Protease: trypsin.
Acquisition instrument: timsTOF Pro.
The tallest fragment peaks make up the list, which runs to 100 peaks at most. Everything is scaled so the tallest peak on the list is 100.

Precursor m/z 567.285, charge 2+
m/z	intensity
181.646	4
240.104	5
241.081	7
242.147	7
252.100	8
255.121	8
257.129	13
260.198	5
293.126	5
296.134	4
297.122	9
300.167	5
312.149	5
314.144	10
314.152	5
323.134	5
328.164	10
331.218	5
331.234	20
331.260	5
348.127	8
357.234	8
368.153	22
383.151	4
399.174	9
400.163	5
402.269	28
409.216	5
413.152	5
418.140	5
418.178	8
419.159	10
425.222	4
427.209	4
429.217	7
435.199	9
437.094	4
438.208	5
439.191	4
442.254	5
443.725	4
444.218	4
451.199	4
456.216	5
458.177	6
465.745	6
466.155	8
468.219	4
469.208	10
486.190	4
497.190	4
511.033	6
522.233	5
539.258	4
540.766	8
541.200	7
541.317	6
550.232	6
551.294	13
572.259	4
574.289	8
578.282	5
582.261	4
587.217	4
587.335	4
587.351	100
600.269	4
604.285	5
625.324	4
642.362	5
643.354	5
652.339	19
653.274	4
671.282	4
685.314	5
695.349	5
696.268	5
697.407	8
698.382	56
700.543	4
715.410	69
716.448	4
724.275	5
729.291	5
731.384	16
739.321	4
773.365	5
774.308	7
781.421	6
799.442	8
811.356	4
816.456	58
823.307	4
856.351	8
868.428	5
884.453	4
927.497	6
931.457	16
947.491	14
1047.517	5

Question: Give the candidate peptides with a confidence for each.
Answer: ADMTQGQAALK [very strong]

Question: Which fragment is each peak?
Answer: {"260.198": "y(2)", "331.234": "y(3)", "402.269": "y(4)", "587.351": "y(6)", "715.410": "y(7)", "816.456": "y(8)", "947.491": "y(9)", "419.159": "b(4)", "698.382": "y(7)-NH3", "465.745": "y(9)-NH3++", "587.217": "b(6)-NH3", "856.351": "b(9)-H2O", "314.144": "internal-QGQ", "328.164": "internal-GQAA", "418.178": "internal-MTQG"}

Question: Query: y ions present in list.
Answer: y2, y3, y4, y6, y7, y8 and y9.

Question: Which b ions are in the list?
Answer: b4.

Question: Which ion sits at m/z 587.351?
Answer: At m/z 587.351: y(6), corresponding to the last 6 residues (GQAALK), charge 1+.